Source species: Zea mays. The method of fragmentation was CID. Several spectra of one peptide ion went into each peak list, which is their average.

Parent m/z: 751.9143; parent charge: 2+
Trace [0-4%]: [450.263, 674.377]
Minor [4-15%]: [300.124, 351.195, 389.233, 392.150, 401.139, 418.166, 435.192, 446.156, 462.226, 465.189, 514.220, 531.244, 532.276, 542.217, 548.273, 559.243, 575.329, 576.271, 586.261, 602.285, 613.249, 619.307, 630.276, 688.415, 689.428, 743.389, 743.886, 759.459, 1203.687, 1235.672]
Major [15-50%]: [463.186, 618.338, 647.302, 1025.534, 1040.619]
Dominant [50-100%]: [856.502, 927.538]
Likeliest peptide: ANNYLAPALSVLEK, almost certain, 99%
Modifications: none; Share of listed intensity explained: 74%; Bonds covered: 8 of 13; Order not shown by the fragments: A1-N3, S10-V11, L12-K14
Fragment assignments:
- y3 +LEK, 389.23
- y5 +SV, 575.33
- y6 +L, 688.42
- y7 +A, 759.46
- y8 +P, 856.50
- y9 +A, 927.54
- y10 +L, 1040.62
- y11 +Y, 1203.69
- b3 +ANN, 300.12
- b4 +Y, 463.19
- b5 +L, 576.27
- b6 +A, 647.30
- b4-NH3, 446.16
- b5-NH3, 559.24
- b6-NH3, 630.28
- a4, 435.19
- a5, 548.27
- a6, 619.31
- precursor-NH3 2+, 743.39
- int(NNY), 392.15
- int(NYLA), 462.23
- y6 isotope, 689.43
- precursor-NH3 2+ isotope, 743.89